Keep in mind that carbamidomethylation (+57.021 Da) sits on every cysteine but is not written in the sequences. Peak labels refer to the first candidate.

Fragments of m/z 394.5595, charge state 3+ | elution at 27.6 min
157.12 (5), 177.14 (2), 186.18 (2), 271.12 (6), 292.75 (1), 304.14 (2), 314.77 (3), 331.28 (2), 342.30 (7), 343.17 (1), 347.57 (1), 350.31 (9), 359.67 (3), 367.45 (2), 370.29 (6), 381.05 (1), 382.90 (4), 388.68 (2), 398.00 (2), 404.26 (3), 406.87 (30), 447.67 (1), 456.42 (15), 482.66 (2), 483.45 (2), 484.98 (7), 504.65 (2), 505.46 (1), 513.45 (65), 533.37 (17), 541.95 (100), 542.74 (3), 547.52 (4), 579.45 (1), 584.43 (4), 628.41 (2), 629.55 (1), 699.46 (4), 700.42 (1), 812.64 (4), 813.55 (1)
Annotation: 157.12 [b_2] | 314.77 [y_6^2] | 350.31 [y_7^2] | 370.29 [b_4] | 404.26 [y_4] | 406.87 [y_8^2] | 456.42 [y_9^2] | 513.45 [y_10^2] | 541.95 [y_11^2] | 628.41 [y_6] | 629.55 [y_6+i] | 699.46 [y_7] | 700.42 [y_7+i] | 812.64 [y_8] | 813.55 [y_8+i]
Hits:
1) VGNVLASHGLSK (99%)
Modified residues: none; Elemental formula: C51H88N16O16; Mass error: +0.2 ppm; Matched intensity: 75%; Backbone bonds with an ion: 7 of 11; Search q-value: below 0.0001; Protein match: Putative long chain fatty acid-CoA ligase VraA (NWMN_2506, A0A0H3KAL4); Protein positions: 61-72; Organism: Staphylococcus aureus; Neutral mass: 1180.657 Da

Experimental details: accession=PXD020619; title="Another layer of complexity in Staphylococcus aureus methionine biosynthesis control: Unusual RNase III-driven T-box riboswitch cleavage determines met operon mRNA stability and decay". Material from Staphylococcus aureus subsp. aureus str. Newman was analysed. Sample details: strain: Newman; material: cells; medium: chemically defined medium without methionine; treatment: methionine addition after methionine deprivation; dose: 10 mM methionine; time: 60 min after methionine addition; method: Orbitrap Elite, label-free. Proteins were cut into peptides with trypsin. Fragmented by CID. Expect fragment mass errors of up to 0.5 m/z.